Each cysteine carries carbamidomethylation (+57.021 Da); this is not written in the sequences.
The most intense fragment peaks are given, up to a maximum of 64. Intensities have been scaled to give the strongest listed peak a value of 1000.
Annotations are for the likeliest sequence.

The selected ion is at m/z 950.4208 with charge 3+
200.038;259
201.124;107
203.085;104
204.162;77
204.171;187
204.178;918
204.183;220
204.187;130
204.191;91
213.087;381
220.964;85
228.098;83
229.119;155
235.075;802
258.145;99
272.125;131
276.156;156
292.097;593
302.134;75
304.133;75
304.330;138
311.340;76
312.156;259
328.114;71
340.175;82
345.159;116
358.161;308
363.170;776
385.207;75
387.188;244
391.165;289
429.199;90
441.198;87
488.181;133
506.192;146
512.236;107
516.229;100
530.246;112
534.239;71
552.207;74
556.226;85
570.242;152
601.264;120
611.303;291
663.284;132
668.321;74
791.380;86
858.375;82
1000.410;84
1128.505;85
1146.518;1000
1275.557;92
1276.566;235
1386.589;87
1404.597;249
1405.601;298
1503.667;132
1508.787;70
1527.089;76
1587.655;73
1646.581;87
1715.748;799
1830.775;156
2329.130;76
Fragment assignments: 276.16 = y2 | 534.24 = y4 | 663.28 = y5 | 791.38 = y6 | 1146.52 = y9 | 1275.56 = y10 | 1404.60 = y11 | 1503.67 = y12 | 1715.75 = y14 | 858.38 = y14²⁺ | 1830.78 = y15 | 235.08 = b2 | 292.10 = b3 | 391.17 = b4 | 506.19 = b5 | 258.15 = y2-H2O | 387.19 = y3-H2O | 516.23 = y4-H2O | 1128.51 = y9-H2O | 1386.59 = y11-H2O | 228.10 = b3-CH4SO | 488.18 = b5-H2O | 601.26 = b6-H2O | 363.17 = a4 | 201.12 = int(TV) | 213.09 = int(DP) | 229.12 = int(DL) | 272.13 = int(GVD) | 302.13 = int(EAT) | 304.13 = int(M[+15.9949]GV) | 312.16 = int(VDP) | 328.11 = int(DPD) | 358.16 = int(DLE) | 385.21 = int(GVDL) | 429.20 = int(DLEA) | 441.20 = int(PDVE) | 570.24 = int(PDVEE) | 1405.60 = y11+i
Possible identities:
1. SM[+15.9949]GVDLEATVDPDVEEPEEKEEEEK [99%]
Molecular formula: C117H185N27O53S; Explained intensity: 69%; Cleavages seen: 14 of 24; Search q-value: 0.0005; Neutral mass: 2848.241 Da

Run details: Digestion was done with trypsin. MS instrument: Q Exactive.